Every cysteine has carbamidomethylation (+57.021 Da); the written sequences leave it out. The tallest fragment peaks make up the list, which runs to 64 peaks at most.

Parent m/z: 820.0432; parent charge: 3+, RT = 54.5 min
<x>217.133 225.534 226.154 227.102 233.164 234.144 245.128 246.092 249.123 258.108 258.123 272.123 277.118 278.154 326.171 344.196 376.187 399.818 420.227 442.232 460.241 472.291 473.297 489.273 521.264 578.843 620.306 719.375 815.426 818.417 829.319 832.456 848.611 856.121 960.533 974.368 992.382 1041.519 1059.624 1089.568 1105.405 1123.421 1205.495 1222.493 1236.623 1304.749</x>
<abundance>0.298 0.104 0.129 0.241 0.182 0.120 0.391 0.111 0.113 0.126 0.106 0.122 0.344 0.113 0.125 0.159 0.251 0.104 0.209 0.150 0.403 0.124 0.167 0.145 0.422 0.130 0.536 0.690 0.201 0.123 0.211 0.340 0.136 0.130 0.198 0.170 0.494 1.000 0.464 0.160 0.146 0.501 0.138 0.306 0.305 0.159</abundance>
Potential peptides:
  TPEEEGGEYMVFEQLVAEAAMK | secure
PTMs: none; Chemical formula: C107H164N24O38S2; Calculated mass: 2457.1080 Da; Matched intensity: 47%; From protein: J domain-containing protein (CTHT_0047810, G0SAU4); Residues whose order the peaks leave open: T1-E8, E13-Q14, A17-E18, M21-K22
Assigned peaks: 227.102 = int. PE | 249.123 = int. FE-CO | 258.108 = int. EQ | 272.123 = int. AEA | 277.118 = int. FE | 278.154 = y2+ | 420.227 = y4+ | 620.306 = y6+ | 719.375 = y7+ | 815.426 = y8-NH3+ | 829.319 = b8+ | 832.456 = y8+ | 974.368 = b9-H2O+ | 992.382 = b9+ | 1089.568 = y10+ | 1105.405 = b10-H2O+ | 1123.421 = b10+ | 1222.493 = b11+ | 1236.623 = y11+
Further peaks fit a co-eluting peptide: FLDLVKPFVPFLPEVQQPESK, 3+, precursor 819.79. Ions: 234.144 = y2+ | 376.187 = b3+ | 460.241 = y4+ | 489.273 = b4+ | 1041.519 = y9+ | 1059.624 = b9+

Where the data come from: Sample organism: Thermochaetoides thermophila. Sample details: material: purified mitochondrial complex I. Digested with trypsin. Instrument: Orbitrap Fusion Lumos (fragmentation by HCD).